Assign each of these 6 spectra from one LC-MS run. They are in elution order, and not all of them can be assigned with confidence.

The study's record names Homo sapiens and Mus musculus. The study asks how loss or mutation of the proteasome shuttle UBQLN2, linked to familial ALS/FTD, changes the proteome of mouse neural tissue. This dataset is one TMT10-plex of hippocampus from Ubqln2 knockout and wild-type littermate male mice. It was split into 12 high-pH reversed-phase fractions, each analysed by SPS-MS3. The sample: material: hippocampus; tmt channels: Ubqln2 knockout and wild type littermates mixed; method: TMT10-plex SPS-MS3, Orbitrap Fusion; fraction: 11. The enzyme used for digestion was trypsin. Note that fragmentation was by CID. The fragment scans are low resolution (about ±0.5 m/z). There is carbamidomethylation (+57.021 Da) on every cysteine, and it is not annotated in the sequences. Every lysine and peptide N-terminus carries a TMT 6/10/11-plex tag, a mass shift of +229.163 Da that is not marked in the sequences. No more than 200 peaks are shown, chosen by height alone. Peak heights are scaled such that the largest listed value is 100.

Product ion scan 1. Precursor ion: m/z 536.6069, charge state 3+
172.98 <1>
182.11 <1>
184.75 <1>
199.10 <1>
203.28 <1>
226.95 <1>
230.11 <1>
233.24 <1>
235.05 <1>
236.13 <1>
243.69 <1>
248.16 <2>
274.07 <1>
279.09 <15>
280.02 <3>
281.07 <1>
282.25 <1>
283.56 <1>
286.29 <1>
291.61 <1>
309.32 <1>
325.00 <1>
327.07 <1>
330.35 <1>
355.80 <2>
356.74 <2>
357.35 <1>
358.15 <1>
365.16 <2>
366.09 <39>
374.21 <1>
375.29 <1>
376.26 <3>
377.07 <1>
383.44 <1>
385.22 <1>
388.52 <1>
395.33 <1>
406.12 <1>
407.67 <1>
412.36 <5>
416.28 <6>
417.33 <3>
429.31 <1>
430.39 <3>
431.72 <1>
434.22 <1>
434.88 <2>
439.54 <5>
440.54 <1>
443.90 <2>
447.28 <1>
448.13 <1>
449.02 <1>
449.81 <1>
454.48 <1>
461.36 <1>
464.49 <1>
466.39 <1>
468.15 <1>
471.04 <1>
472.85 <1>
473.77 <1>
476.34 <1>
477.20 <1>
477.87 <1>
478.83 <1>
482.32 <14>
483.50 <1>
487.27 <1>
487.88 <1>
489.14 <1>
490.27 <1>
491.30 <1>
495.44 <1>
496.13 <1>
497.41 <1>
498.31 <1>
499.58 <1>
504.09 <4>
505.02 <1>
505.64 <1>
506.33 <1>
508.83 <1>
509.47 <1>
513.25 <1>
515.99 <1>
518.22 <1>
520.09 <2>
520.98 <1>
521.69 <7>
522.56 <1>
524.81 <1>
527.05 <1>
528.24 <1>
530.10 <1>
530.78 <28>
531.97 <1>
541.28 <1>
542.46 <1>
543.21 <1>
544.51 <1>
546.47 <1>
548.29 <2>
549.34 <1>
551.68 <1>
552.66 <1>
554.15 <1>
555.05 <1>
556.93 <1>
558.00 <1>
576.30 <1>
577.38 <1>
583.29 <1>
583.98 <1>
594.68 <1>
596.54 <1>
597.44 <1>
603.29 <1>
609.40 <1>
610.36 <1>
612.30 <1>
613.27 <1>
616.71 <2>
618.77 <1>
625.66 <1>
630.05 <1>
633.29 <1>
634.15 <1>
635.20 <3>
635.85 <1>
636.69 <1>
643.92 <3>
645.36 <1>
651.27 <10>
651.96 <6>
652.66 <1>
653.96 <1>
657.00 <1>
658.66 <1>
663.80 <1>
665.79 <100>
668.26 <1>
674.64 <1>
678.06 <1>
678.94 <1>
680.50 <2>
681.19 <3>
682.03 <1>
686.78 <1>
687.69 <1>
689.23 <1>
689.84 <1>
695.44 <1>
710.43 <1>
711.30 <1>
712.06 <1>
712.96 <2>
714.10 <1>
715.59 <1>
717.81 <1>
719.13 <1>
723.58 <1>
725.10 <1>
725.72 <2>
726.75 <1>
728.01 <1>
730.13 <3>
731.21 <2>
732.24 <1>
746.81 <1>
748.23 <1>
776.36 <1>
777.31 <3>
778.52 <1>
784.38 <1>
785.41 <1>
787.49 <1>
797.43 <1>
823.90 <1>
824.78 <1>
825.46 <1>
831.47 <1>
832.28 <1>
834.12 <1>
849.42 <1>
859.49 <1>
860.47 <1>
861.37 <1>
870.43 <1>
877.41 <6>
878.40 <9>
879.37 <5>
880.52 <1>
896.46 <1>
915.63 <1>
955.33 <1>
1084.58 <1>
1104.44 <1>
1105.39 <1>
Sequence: none found

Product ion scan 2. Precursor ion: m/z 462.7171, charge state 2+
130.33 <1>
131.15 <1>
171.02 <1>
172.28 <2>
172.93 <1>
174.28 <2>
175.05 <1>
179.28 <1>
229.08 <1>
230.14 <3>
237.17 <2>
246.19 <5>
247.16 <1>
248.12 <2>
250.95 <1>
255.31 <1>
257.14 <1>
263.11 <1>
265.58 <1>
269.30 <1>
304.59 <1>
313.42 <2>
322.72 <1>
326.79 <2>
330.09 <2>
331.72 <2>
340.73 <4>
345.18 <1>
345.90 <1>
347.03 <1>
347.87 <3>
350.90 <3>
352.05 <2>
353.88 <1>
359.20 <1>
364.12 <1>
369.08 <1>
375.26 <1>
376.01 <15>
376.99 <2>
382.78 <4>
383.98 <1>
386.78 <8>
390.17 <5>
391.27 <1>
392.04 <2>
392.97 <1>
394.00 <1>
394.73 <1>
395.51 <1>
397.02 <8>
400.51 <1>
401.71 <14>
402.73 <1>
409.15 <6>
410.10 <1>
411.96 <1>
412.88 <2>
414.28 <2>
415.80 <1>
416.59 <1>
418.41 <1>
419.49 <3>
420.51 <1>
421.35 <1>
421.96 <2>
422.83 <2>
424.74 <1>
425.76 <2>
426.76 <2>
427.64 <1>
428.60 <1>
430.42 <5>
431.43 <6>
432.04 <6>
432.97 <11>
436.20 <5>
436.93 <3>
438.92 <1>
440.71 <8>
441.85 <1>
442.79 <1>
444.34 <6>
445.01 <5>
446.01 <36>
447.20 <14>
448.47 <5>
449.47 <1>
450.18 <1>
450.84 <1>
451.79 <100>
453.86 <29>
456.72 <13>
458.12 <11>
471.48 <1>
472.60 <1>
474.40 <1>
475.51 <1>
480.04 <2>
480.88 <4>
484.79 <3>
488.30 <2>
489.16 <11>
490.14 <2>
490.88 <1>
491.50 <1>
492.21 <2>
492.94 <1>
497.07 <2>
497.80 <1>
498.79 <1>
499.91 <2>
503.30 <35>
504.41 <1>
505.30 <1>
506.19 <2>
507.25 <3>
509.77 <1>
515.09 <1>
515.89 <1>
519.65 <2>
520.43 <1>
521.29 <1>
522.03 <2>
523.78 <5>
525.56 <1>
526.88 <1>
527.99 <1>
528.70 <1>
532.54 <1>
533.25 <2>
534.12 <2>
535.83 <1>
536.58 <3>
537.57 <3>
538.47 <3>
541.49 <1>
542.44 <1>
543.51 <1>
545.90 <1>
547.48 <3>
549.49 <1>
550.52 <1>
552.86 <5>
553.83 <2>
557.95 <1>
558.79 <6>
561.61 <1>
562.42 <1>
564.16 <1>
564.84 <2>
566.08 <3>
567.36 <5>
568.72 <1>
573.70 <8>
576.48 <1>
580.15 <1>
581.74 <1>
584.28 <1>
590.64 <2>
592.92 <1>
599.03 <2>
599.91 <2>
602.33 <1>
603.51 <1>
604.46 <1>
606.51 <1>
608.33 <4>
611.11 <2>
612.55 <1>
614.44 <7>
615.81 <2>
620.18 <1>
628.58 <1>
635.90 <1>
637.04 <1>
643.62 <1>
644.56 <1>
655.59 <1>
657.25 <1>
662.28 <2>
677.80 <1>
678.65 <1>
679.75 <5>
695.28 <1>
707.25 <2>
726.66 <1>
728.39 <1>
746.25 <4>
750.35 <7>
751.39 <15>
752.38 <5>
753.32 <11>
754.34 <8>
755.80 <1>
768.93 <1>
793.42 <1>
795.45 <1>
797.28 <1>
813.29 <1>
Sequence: no reliable match

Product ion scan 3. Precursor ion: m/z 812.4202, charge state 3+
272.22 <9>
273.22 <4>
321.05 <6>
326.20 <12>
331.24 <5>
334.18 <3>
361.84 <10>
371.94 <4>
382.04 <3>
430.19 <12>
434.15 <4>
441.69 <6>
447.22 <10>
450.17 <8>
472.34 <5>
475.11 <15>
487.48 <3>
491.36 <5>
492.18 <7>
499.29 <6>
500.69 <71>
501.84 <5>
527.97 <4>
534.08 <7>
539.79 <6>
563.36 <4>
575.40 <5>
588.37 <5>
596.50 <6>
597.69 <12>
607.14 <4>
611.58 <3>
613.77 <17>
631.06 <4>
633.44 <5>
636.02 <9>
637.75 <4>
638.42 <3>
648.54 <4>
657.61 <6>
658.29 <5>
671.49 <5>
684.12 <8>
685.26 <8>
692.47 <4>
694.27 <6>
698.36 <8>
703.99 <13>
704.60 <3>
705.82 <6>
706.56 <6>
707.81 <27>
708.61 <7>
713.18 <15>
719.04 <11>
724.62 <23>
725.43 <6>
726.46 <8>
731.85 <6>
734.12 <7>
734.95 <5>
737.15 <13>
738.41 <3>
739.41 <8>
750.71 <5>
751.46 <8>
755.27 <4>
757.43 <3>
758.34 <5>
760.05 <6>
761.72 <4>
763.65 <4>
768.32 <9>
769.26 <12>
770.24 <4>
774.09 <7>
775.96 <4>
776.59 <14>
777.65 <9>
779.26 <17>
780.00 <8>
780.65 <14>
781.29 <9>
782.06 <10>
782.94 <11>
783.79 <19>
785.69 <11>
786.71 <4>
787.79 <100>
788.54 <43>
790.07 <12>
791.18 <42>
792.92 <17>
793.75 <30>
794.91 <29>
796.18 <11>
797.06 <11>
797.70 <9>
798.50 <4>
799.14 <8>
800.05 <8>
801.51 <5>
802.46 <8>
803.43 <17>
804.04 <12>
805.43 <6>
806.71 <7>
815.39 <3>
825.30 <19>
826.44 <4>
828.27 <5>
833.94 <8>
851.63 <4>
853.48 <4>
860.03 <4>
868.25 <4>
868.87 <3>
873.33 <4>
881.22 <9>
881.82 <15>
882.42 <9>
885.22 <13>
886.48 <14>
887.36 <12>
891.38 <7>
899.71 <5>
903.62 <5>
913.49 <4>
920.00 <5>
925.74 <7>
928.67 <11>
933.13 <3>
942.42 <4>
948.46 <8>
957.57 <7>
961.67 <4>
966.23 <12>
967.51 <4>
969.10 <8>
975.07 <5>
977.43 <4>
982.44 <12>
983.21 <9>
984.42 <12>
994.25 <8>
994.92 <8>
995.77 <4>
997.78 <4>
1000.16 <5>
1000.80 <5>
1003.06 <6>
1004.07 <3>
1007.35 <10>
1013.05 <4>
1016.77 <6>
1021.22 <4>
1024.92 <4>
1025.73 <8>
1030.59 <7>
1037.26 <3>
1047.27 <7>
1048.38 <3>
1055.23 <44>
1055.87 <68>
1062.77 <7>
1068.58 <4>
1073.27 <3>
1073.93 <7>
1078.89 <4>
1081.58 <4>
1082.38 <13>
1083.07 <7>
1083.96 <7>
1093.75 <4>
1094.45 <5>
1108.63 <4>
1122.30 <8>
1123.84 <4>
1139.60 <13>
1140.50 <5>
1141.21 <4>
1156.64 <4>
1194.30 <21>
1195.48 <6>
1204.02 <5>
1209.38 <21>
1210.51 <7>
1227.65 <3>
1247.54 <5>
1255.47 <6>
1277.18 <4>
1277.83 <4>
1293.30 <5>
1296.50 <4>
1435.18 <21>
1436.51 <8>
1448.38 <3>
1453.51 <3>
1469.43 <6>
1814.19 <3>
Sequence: no confident match

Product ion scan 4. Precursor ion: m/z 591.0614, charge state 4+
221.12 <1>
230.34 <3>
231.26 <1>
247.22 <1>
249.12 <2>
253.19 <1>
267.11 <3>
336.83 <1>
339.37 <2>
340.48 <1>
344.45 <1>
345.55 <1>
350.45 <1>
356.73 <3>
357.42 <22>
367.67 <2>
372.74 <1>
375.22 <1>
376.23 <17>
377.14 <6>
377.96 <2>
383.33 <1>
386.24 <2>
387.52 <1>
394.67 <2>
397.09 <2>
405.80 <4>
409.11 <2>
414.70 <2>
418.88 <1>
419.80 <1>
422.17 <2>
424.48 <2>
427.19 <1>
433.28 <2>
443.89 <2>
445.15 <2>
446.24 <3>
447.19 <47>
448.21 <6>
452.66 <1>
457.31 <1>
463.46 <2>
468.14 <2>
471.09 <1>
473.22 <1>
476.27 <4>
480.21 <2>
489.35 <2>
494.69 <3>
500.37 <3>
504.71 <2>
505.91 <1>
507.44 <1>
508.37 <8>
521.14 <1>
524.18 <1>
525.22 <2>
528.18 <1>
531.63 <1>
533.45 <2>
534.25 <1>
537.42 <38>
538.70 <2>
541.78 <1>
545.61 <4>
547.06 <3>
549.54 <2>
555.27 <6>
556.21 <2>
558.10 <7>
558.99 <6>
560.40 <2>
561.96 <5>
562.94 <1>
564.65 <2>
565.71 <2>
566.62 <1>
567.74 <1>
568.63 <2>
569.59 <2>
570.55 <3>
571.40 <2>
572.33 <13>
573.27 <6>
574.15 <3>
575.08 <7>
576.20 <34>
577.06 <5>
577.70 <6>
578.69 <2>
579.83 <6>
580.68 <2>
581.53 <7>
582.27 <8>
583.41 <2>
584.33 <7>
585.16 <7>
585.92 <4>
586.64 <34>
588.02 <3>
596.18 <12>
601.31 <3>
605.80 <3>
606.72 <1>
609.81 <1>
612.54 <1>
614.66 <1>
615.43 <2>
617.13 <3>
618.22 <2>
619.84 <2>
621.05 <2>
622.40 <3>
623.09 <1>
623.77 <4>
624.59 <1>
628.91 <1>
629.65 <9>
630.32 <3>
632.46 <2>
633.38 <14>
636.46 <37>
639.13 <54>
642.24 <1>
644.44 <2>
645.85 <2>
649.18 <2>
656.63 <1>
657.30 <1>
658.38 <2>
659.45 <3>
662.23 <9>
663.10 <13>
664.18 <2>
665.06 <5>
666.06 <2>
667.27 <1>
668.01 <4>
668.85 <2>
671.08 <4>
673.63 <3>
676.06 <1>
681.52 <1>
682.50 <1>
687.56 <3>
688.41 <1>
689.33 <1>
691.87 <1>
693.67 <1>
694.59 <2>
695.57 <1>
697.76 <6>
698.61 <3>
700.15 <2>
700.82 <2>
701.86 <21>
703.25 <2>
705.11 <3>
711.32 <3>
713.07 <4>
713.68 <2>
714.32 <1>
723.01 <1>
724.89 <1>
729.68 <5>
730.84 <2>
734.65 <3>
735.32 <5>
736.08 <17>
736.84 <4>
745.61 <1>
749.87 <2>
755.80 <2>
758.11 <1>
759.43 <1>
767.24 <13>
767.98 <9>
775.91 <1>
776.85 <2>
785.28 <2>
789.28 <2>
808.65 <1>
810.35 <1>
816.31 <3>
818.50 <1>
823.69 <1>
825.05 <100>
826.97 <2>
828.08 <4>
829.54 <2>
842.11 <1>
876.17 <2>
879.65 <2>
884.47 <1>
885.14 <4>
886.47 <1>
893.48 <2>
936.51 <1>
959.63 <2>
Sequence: RPFSQGLQQMMDHEAK [99%]
Precursor mass error: +1.3 ppm
Order not shown by the fragments: P2-F3, S4-Q8
Matched peaks: 357.42 [y4++]; 376.23 [y1+]; 386.24 [b1+]; 447.19 [y2+]; 448.21 [y2+ isotope]; 572.33 [b8++]; 576.20 [y3+]; 577.06 [y3+ isotope]; 586.64 [p-H2O++++]; 596.18 [b13+++]; 630.32 [b3+]; 636.46 [b9++]; 639.13 [b14+++]; 701.86 [b10++]; 767.24 [b11++]; 825.05 [b12++]

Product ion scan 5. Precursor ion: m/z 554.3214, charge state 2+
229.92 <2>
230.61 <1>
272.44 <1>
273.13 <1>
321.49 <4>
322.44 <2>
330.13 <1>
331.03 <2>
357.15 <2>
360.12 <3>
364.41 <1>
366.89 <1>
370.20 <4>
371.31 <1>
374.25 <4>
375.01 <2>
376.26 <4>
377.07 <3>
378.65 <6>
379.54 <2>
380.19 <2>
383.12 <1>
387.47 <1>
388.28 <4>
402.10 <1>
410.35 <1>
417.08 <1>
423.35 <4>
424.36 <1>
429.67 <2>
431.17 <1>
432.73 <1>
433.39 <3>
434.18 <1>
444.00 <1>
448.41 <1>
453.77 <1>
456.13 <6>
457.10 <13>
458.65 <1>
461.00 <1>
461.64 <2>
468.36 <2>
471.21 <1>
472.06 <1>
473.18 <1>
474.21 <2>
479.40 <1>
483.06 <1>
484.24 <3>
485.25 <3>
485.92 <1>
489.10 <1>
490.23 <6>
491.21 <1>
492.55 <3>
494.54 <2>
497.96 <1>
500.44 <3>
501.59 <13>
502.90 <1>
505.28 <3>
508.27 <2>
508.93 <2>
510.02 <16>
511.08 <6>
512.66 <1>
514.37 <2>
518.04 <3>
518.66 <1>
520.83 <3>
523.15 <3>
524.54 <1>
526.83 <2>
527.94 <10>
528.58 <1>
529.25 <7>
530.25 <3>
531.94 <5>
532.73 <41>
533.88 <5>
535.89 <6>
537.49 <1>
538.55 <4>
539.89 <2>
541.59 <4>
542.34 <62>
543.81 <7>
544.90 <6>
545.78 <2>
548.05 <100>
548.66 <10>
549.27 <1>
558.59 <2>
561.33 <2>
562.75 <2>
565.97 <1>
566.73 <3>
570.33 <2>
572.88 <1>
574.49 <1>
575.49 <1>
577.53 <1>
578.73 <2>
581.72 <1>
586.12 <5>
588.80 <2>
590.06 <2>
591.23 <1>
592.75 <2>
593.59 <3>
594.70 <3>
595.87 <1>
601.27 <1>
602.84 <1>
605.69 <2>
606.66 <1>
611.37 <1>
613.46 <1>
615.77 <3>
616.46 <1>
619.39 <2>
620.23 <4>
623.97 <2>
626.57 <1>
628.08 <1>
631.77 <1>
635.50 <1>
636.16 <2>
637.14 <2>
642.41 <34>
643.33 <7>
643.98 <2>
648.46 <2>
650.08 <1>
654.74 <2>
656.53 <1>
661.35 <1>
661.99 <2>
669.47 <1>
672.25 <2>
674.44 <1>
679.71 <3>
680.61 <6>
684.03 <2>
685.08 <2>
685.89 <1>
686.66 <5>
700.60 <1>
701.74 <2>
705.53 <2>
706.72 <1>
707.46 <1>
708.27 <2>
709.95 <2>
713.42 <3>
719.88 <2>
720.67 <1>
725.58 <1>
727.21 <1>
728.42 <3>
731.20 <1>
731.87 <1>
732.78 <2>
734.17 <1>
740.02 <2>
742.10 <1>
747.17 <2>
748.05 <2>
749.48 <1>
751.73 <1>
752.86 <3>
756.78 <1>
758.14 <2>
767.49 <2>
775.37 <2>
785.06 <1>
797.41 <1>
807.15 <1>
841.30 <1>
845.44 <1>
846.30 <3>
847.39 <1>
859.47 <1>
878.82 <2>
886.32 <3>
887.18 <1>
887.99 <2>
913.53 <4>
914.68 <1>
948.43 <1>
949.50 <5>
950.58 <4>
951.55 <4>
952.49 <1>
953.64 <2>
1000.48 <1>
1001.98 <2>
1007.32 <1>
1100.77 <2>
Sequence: unassigned

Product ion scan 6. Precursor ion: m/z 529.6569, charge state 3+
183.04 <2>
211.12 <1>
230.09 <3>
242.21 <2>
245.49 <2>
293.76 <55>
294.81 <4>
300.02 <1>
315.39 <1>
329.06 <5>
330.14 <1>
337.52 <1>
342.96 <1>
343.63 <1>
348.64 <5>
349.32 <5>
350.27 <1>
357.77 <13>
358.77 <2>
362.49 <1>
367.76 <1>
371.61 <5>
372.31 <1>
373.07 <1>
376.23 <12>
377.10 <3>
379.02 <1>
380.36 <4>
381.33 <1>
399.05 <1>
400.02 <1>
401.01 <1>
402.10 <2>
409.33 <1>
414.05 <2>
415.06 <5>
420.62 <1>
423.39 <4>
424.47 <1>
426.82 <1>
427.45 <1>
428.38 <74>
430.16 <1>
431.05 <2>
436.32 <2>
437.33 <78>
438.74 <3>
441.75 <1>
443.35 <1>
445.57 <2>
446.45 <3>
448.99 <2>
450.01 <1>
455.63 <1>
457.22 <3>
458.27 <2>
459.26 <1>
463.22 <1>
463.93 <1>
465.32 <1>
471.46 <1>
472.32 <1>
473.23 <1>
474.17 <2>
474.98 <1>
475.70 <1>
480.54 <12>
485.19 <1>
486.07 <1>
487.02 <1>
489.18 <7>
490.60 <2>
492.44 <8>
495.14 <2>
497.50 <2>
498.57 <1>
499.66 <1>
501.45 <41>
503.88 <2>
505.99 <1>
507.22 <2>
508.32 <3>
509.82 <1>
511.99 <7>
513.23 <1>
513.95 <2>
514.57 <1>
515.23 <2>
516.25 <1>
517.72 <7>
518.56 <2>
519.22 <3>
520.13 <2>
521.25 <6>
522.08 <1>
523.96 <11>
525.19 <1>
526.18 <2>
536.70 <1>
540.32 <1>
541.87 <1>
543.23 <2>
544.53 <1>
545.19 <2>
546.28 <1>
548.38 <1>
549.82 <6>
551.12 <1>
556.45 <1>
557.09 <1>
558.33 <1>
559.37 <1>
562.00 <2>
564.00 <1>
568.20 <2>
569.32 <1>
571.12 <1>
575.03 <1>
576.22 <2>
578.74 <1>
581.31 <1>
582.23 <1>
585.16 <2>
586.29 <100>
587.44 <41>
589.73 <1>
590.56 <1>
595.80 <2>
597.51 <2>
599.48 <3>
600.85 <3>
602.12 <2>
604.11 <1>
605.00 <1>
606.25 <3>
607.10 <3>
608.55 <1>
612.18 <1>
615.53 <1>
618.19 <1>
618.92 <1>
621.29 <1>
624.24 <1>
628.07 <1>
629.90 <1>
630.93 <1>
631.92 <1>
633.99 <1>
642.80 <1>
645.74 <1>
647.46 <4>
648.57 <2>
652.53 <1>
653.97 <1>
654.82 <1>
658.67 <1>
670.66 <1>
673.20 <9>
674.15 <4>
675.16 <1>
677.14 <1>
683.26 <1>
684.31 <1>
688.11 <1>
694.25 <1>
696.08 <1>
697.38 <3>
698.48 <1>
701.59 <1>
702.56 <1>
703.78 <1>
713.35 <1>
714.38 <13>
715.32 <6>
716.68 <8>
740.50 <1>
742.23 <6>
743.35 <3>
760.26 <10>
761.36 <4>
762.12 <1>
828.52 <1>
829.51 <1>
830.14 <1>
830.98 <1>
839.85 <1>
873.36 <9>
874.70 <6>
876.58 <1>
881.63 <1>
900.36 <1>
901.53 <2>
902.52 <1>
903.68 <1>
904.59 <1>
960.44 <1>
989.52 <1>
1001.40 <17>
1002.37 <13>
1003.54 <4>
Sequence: DSLQSLQPLK [99%]
Precursor mass error: +2.7 ppm
Order not shown by the fragments: D1-L3
Matched peaks: 293.76 [y3++]; 357.77 [y4++]; 376.23 [y1+]; 377.10 [y1+ isotope]; 428.38 [b6-H2O++]; 437.33 [b6++]; 489.18 [y2+]; 492.44 [b7-H2O++]; 501.45 [b7++]; 523.96 [p-H2O+++]; 545.19 [b3+]; 549.82 [b8++]; 586.29 [y3+]; 587.44 [y3+ isotope]; 606.25 [b9++]; 673.20 [b4+]; 674.15 [b4+ isotope]; 714.38 [y4+]; 715.32 [y4+ isotope]; 742.23 [b5-H2O+]; 743.35 [b5-H2O+ isotope]; 760.26 [b5+]; 761.36 [b5+ isotope]; 873.36 [b6+]; 1001.40 [b7+]; 1002.37 [b7+ isotope]